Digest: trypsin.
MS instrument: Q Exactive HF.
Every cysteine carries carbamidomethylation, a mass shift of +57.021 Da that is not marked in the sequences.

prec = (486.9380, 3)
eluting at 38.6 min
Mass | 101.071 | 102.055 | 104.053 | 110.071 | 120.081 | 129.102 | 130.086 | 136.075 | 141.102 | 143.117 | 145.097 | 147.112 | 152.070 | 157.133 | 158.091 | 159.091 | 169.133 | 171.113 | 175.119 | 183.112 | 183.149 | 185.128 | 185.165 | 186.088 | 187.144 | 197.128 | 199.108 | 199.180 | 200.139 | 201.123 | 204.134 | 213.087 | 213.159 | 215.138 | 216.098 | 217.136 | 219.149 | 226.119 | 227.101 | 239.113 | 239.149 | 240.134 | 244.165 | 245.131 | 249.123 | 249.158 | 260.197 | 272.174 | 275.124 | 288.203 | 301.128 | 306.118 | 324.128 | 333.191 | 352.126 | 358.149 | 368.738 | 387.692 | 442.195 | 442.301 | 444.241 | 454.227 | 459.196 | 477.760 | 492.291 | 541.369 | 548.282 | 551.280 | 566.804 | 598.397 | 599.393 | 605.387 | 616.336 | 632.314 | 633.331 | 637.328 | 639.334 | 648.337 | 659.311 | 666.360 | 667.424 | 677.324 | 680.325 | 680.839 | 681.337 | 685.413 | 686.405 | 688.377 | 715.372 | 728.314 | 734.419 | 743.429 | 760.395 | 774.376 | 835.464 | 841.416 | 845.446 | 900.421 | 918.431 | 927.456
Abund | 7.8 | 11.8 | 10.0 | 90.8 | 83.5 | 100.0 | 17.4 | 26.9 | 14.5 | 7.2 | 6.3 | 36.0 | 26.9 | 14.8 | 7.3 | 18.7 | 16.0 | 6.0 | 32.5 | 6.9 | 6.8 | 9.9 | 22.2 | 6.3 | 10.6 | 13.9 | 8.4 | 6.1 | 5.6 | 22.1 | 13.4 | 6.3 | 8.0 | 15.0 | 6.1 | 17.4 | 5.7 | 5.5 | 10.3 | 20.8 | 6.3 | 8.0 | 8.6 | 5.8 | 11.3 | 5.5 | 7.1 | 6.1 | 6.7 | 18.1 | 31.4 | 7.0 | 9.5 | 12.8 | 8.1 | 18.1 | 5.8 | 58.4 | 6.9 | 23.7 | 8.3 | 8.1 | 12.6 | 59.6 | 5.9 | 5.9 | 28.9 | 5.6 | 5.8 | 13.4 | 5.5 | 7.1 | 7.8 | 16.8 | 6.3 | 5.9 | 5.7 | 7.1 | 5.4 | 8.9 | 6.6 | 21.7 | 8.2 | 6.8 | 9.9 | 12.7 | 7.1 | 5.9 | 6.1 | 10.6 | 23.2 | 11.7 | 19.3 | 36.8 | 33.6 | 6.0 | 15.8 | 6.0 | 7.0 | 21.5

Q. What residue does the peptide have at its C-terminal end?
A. K (lysine).

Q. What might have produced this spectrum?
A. KVTIVGSPESQWK
Certainty: high, 99%

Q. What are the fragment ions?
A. 147.11: y1, 333.19: y2, 548.28: y4, 677.32: y5, 774.38: y6, 387.69: y6 2+, 918.43: y8, 442.30: b4, 541.37: b5, 129.10: y1-H2O, 130.09: y1-NH3, 659.31: y5-H2O, 900.42: y8-H2O, 648.34: b12-NH3 2+, 442.20: int(PESQ), 101.07: Q immonium, 102.06: E immonium, 159.09: W immonium

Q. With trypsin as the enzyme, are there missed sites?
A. 1, on the C-terminal side of K1.